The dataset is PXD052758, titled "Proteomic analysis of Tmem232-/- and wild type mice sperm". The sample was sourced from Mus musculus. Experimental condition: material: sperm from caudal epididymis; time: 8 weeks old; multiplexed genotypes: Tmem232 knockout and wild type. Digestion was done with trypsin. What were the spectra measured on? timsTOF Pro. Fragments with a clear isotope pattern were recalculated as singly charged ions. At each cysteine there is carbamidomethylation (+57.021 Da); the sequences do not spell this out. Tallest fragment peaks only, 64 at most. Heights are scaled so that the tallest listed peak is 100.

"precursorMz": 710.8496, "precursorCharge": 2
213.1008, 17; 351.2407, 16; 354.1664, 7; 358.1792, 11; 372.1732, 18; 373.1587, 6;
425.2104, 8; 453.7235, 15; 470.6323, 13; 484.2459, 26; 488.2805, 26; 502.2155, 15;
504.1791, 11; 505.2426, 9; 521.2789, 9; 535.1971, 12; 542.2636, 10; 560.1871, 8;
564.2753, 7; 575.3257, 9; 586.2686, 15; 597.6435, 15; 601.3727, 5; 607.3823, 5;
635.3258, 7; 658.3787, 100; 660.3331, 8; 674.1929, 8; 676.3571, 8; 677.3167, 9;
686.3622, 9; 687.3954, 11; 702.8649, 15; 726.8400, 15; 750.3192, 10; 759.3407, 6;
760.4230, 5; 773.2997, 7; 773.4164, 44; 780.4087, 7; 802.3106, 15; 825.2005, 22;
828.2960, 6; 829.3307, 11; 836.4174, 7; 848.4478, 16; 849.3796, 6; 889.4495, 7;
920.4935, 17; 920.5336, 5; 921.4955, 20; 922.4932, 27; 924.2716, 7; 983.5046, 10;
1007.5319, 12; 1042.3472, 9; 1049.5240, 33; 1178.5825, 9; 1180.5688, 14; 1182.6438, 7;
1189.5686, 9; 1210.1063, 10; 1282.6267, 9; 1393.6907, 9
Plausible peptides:
- EIEEFDGLEALR - very strong
Precursor error: -2.5 ppm
Matched intensity: 34%
From protein: Ran GTPase-activating protein 1 (Rangap1, P46061)
Protein positions: 44-55
Observed mass: 1419.685 Da
Order taken from the database: E1-I2, E9-R12
Explained peaks:
m/z 354.1664: b3-H2O
m/z 372.1732: b3
m/z 488.2805: y4
m/z 601.3727: y5
m/z 658.3787: y6
m/z 773.4164: y7
m/z 802.3106: b7-H2O
m/z 920.4935: y8
m/z 921.4955: y8 M+1
m/z 1049.5240: y9
m/z 1178.5825: y10